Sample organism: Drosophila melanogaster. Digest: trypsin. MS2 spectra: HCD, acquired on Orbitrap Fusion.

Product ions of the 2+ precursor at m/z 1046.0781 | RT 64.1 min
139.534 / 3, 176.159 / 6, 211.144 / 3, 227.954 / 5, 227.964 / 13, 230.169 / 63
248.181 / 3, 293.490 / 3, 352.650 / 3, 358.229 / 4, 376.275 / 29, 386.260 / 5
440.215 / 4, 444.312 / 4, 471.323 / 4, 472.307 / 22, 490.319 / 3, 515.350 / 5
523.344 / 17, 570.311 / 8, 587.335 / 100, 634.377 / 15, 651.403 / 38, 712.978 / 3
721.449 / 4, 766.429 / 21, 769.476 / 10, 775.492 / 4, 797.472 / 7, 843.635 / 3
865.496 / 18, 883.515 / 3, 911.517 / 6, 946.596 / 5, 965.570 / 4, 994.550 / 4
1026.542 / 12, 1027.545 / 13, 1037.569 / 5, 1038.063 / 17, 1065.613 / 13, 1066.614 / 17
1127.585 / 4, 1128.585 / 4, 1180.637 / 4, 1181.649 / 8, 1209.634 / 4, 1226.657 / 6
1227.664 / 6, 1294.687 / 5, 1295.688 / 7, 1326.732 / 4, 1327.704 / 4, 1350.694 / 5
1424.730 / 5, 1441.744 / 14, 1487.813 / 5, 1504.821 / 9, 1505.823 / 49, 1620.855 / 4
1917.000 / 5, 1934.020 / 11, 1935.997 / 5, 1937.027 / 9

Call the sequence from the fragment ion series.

Neutral precursor mass: 2090.142 Da, from m/z 1046.0781 at charge 2+.

y ladder (C-terminus first), start = water + proton (19.018):
y1 376.275: +357.257 = K(+229.16)
y2 523.344: +147.069 = F
y3 651.403: +128.059 = Q
y4 766.429: +115.026 = D
y5 865.496: +99.067 = V
y7 1065.613: +200.117 = possibly L/I + S, or T + V (order not shown)
y8 1180.637: +115.024 = D
y9 1294.687: +114.050 = N
y11 1504.821: +210.134 = possibly L/I + P (order not shown)
What is left from the last y ion to MH+: 586.33 = an unread stretch

b ions: N-terminus first, starting mass one proton (1.007):
b2 472.307: +471.300 = possibly K(+229.16) + N (order not shown)
b3 587.335: +115.028 = D
b5 797.472: +210.137 = possibly L/I + P (order not shown)
b6 911.517: +114.045 = N
b7 1026.542: +115.025 = D
b8 1127.585: +101.043 = T
b9 1226.657: +99.072 = V

That gives (471.300 Da)D(210.137 Da)NDTVVDQFK[+229.1629]; these steps do not settle the rest.

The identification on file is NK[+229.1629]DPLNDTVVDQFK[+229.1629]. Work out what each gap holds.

471.300: NK[+229.1629], 471.301 by calculation
210.137: PL, 210.137 by calculation
The peptide's calculated mass is 2090.141 Da.

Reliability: 0.99
Fragment ions: 211.144 -> int(PL) | 230.169 -> cleaved tag | 376.275 -> y1 | 440.215 -> int(DPLN) | 444.312 -> a2 | 472.307 -> b2 | 523.344 -> y2 | 570.311 -> b3-NH3 | 587.335 -> b3 | 634.377 -> y3-NH3 | 651.403 -> y3 | 766.429 -> y4 | 769.476 -> a5 | 797.472 -> b5 | 865.496 -> y5 | 883.515 -> a6 | 911.517 -> b6 | 1026.542 -> b7 | 1027.545 -> b7 isotope | 1037.569 -> precursor-NH3 2+ | 1065.613 -> y7 | 1066.614 -> y7 isotope | 1127.585 -> b8 | 1128.585 -> b8 isotope | 1180.637 -> y8 | 1209.634 -> b9-NH3 | 1226.657 -> b9 | 1227.664 -> b9 isotope | 1294.687 -> y9 | 1295.688 -> y9 isotope | 1504.821 -> y11